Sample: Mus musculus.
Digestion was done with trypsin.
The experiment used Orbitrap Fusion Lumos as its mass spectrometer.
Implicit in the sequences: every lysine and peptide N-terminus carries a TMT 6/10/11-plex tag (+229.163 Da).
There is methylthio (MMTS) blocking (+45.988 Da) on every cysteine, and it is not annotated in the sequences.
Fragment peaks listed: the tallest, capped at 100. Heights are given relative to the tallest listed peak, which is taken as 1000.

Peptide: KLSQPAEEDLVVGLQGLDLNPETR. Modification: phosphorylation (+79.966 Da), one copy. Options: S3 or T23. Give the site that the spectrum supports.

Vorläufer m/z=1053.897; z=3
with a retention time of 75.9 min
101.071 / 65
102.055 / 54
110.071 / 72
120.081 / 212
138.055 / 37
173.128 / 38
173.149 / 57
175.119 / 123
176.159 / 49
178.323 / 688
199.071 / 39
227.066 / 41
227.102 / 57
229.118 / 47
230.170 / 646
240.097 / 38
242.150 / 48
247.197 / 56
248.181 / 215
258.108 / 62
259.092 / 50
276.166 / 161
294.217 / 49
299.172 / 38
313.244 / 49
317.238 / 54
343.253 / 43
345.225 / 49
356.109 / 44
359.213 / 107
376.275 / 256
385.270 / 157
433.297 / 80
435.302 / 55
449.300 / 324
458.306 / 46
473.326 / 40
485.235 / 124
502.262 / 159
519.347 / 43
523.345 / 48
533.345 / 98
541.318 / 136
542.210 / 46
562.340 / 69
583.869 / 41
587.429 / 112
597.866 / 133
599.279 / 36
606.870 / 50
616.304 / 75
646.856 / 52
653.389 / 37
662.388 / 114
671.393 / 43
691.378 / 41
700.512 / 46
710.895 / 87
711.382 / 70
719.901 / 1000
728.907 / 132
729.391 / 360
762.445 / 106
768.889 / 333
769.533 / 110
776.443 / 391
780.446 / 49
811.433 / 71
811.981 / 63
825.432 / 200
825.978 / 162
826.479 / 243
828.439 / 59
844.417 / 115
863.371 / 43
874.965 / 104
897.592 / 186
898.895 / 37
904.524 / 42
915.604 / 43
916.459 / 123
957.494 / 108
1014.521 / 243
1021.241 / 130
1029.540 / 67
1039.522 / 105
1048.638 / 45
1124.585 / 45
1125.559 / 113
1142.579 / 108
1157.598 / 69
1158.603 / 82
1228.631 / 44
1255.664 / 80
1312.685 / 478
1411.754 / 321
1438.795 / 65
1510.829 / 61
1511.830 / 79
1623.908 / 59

The observation of y6 at 729.391, b9^2 at 768.889 and y12 at 1312.685 is consistent with S3 and inconsistent with T23. It sits on S3: KLS[+79.9663]QPAEEDLVVGLQGLDLNPETR.

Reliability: 0.99
Peak labels: imm(Q) 101.071, imm(E) 102.055, y1 175.119, internal PE 227.102, internal DL 229.118, tag ion 230.170, internal LQ 242.150, internal EE 259.092, y2 276.166, b1^2 294.217, internal GLQ 299.172, b3-H3PO4^2 385.270, b4-H3PO4^2 449.300, y4-NH3 485.235, y4 502.262, b6-H3PO4^2 533.345, internal PAEED 542.210, b1 587.429, b7-H3PO4^2 597.866, y5-NH3 599.279, y5 616.304, b7^2 646.856, b8-H3PO4^2 662.388, b2 700.512, b8^2 711.382, b9-H3PO4^2 719.901, y6 729.391, b9^2 768.889, b3-H3PO4 769.533, b10-H3PO4^2 776.443, b10^2 825.432, b11-H3PO4^2 825.978, b11-H3PO4^2 13C 826.479, y7 844.417, b11^2 874.965, b4-H3PO4 897.592, y8 957.494, y9 1014.521, parent-H3PO4^3 1021.241, y10-NH3 1125.559, y10 1142.579, y11 1255.664, y12 1312.685, y13 1411.754, b9-H3PO4 1438.795, y14 1510.829, y14 13C 1511.830, y15 1623.908